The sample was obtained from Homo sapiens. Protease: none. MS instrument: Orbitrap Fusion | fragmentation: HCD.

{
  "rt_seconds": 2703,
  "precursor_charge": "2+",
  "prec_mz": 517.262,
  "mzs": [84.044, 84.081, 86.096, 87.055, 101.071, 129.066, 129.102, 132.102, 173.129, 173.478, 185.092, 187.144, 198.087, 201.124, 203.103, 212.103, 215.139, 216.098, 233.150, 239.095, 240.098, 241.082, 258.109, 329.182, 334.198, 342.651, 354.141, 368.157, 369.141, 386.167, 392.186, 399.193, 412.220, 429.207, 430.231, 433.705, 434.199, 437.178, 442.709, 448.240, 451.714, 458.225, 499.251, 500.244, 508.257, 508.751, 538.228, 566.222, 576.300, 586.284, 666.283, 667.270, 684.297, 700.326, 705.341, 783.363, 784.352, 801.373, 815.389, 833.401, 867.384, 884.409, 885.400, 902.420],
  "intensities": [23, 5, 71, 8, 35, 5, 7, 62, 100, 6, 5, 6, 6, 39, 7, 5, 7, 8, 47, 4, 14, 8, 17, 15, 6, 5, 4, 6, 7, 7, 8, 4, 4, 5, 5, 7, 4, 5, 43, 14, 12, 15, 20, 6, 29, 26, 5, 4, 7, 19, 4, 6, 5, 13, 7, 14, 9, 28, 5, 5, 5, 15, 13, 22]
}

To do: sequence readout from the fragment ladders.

Precursor m/z = 517.262, charge = 2+, neutral mass = 1032.509 Da.

y series read C-terminus first; origin at water plus a proton (19.018):
y1 132.102: +113.084 = L/I
y2 233.150: +101.048 = T
y3 334.198: +101.048 = T
y4 448.240: +114.042 = N
y5 576.300: +128.060 = Q
y6 705.341: +129.041 = E
y7 833.401: +128.060 = Q
The whole peptide (MH+) lies 200.12 above the last y ion, matching a gap, perhaps L/I + S, or T + V

b ions read from the N-terminal end; the starting point is a proton (1.007):
b2 201.124: +200.117 = a gap, perhaps L/I + S, or T + V
b3 329.182: +128.058 = Q
b4 458.225: +129.043 = E
b5 586.284: +128.059 = Q
b6 700.326: +114.042 = N
b7 801.373: +101.047 = T
b8 902.420: +101.047 = T
From the final b ion to the full peptide (MH+, water subtracted): 113.09 = L/I

These steps get as far as [200.117]QEQNTTL, leaving the gaps open. Leu and Ile weigh the same, so both are written L.

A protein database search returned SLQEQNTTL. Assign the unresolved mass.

- SL: calculated 200.116, observed 200.117
The peptide's calculated mass is 1032.509 Da.

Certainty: confident
Matched peaks: 84.044 = immonium E-H2O | 86.096 = immonium L/I | 87.055 = immonium N | 101.071 = immonium Q | 132.102 = y1+ | 173.129 = a2+ | 185.092 = int. TT-H2O | 198.087 = int. NT-H2O | 201.124 = b2+ | 203.103 = int. TT | 215.139 = y2-H2O+ | 216.098 = int. NT | 233.150 = y2+ | 240.098 = int. QE-H2O | 258.109 = int. QE | 329.182 = b3+ | 334.198 = y3+ | 368.157 = int. QEQ-H2O | 386.167 = int. QEQ | 430.231 = y4-H2O+ | 448.240 = y4+ | 458.225 = b4+ | 499.251 = int. LQEQ | 508.257 = precursor-H2O++ | 508.751 = precursor-NH3++ | 576.300 = y5+ | 586.284 = b5+ | 700.326 = b6+ | 705.341 = y6+ | 783.363 = b7-H2O+ | 784.352 = b7-NH3+ | 801.373 = b7+ | 815.389 = y7-H2O+ | 833.401 = y7+ | 884.409 = b8-H2O+ | 885.400 = b8-NH3+ | 902.420 = b8+